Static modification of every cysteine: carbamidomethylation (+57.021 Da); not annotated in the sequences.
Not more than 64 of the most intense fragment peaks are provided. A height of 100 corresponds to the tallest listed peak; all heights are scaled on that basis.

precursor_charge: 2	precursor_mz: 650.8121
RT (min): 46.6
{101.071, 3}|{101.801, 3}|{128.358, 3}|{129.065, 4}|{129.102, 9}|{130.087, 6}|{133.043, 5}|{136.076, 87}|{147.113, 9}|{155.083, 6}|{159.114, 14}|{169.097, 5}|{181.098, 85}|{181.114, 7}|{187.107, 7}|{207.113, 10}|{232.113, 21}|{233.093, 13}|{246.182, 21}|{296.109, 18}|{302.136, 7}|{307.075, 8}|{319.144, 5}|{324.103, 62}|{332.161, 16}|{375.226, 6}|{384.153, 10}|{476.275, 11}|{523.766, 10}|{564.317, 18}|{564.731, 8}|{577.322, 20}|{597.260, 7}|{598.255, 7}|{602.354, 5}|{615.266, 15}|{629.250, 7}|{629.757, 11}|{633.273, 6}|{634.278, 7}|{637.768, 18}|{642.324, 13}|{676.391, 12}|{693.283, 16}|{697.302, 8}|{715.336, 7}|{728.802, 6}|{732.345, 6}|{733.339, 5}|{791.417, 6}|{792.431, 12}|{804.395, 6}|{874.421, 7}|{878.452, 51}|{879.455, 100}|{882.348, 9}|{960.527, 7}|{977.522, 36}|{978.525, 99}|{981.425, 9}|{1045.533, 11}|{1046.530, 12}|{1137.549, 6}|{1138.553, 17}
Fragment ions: y1-H2O at 129.102, y1-NH3 at 130.087, imm C(cam) at 133.043, imm Y at 136.076, y1 at 147.113, y2 at 246.182, a2 at 296.109, internal VSD at 302.136, b2 at 324.103, y3 at 375.226, y4 at 476.275, y5 at 577.322, y6 at 676.391, y7 at 791.417, y8 at 878.452, y9 at 977.522, y10 at 1137.549
Possible sequences:
1) YCVSDVTTEVK (confidence 90%)
Modified residues: only the fixed ones; Formula: C55H89N13O21S; Matched intensity: 35%; Bond coverage: 10 of 10; Source protein: Eukaryotic porin protein (TGME49_263300, A0A125YUK0); Taxon: Toxoplasma gondii; Order taken from the database: none

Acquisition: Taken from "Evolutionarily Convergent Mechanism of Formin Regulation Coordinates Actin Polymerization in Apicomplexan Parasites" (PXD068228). Sample species: Toxoplasma gondii ME49. Sample conditions: strain: ME49; extract: in-gel tryptic digest. The proteins underwent trypsin digestion. What were the spectra measured on? Orbitrap Eclipse.